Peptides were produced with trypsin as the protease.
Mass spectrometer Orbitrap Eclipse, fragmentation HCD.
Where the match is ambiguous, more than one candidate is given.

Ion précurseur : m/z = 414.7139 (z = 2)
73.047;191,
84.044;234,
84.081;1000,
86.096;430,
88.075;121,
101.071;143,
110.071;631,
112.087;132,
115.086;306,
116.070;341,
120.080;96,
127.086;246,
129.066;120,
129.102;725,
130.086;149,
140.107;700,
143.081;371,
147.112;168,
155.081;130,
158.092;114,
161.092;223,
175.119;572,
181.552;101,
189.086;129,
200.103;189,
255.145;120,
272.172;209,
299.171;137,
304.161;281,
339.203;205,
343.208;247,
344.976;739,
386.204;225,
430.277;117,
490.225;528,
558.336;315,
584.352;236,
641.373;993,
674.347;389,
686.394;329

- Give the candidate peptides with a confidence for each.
  GPK[Propionyl]GEER (prob. 0.90)

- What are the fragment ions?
  175.119 → y(1) +R
304.161 → y(2) +E
490.225 → y(4) +GE
674.347 → y(5) +K[Propionyl]
386.204 → y(6)²⁺ +P
155.081 → b(2) +GP
339.203 → b(3) +K[Propionyl]
158.092 → y(1)-NH3
127.086 → a(2)
84.044 → imm. E-H2O
112.087 → imm. R-NH3